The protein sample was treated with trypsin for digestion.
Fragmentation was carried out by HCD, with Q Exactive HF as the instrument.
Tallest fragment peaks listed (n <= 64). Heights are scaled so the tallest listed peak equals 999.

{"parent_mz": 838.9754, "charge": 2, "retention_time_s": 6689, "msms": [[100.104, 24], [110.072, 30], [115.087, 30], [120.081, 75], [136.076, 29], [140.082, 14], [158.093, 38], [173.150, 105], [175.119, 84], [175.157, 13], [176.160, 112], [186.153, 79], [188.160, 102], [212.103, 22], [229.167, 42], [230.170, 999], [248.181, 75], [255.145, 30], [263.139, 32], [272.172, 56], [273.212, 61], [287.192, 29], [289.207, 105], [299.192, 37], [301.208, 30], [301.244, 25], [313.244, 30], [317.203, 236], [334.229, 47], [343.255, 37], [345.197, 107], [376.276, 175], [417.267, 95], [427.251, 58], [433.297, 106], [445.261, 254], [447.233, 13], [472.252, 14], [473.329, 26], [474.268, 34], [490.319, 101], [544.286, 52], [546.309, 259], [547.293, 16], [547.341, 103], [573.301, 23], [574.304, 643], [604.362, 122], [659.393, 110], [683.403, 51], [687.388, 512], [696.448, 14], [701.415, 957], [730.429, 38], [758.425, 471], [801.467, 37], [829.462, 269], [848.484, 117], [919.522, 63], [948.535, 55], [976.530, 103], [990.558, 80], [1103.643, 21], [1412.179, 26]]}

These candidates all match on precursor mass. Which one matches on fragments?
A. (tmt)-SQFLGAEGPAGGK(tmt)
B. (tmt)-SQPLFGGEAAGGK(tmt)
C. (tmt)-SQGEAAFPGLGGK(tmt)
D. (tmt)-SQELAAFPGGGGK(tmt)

Option D: (tmt)-SQELAAFPGGGGK(tmt). Series b and y, matched ions: 5 for A, 5 for B, 5 for C and 17 for D.

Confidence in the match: secure
Marked peaks:
m/z 376.28: y1
m/z 433.30: y2
m/z 490.32: y3
m/z 547.34: y4
m/z 604.36: y5
m/z 701.42: y6
m/z 848.48: y7
m/z 919.52: y8
m/z 990.56: y9
m/z 1103.64: y10
m/z 317.20: b1
m/z 445.26: b2
m/z 574.30: b3
m/z 687.39: b4
m/z 758.43: b5
m/z 829.46: b6
m/z 976.53: b7
m/z 427.25: b2-H2O
m/z 289.21: a1
m/z 417.27: a2
m/z 546.31: a3
m/z 659.39: a4
m/z 730.43: a5
m/z 801.47: a6
m/z 948.54: a7
m/z 212.10: PGG internal
m/z 120.08: Imm-F
m/z 230.17: cleaved tag